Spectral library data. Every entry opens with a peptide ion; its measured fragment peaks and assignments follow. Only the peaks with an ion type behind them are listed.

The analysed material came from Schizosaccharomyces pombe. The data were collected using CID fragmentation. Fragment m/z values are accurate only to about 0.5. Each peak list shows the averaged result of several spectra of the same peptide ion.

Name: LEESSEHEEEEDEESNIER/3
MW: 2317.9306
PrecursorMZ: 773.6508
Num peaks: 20
531.50 18 y4
618.50 58 y5
664.80 18 b11++
722.10 50 b12++
747.30 83 y6
748.40 32 y6 M+1
786.80 30 b13++
822.80 15 y13++
842.60 13 b14-H2O++
851.30 91 b14++
876.50 23 y7
877.40 14 y7 M+1
886.00 24 b15-H2O++
991.50 19 y8
992.40 12 y8 M+1
1008.60 96 b17++
1038.80 100 y17++
1064.10 27 b18-H2O++
1073.30 90 b18++
1120.40 7 y9
How sure: confident

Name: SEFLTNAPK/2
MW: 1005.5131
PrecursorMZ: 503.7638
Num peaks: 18
189.10 10 a2
217.10 28 b2
244.20 15 y2
315.30 6 y3
364.20 21 b3
365.30 5 b3 M+1
396.00 19 y7++
429.30 13 y4
477.30 24 b4
478.30 6 b4 M+1
530.30 36 y5
531.30 8 y5 M+1
643.50 37 y6
644.50 15 y6 M+1
763.50 10 b7
772.50 8 y7-H2O
790.50 100 y7
791.50 41 y7 M+1
How sure: confident

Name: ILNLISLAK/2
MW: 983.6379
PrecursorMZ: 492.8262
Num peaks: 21
199.20 11 a2
227.20 15 b2
331.30 3 y3
341.20 7 b3
418.30 14 y4
419.20 2 y4 M+1
426.40 3 a4
454.30 9 b4
455.40 1 b4 M+1
483.60 12 prec-H2O++
531.40 20 y5
532.50 2 y5 M+1
550.30 3 b5-NH3
567.40 6 b5
644.40 12 y6
645.50 2 y6 M+1
654.50 2 b6
758.50 100 y7
759.50 14 y7 M+1
871.60 6 y8
872.40 1 y8 M+1
How sure: confident

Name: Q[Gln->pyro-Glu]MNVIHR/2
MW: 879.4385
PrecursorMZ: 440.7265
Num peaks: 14
175.20 13 y1
243.10 4 b2
312.20 54 y2
357.00 44 b3
358.10 9 b3 M+1
425.30 100 y3
426.40 21 y3 M+1
431.90 44 prec-H2O++
456.00 37 b4
457.10 7 b4 M+1
524.30 4 y4
638.40 2 y5
706.10 12 b6
706.90 5 b6 M+1
How sure: confident

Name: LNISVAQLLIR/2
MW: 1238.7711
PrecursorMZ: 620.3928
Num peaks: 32
228.10 15 b2
288.30 44 y2
341.20 12 b3
401.40 21 y3
507.10 9 y9++
509.20 18 b5-H2O
514.30 19 y4
527.40 16 b5
580.40 9 b6-H2O
611.40 49 prec-H2O++
642.50 23 y5
643.40 7 y5 M+1
713.50 100 y6
714.50 20 y6 M+1
726.30 11 b7
812.60 29 y7
813.50 7 y7 M+1
821.60 9 b8-H2O
839.40 13 b8
899.60 63 y8
900.60 17 y8 M+1
934.60 14 b9-H2O
935.60 26 b9-NH3
936.50 8 b9-NH3 M+1
952.60 39 b9
953.50 12 b9 M+1
1012.60 25 y9
1013.60 8 y9 M+1
1047.80 7 b10-H2O
1048.70 10 b10-NH3
1065.50 21 b10
1066.60 11 b10 M+1
How sure: confident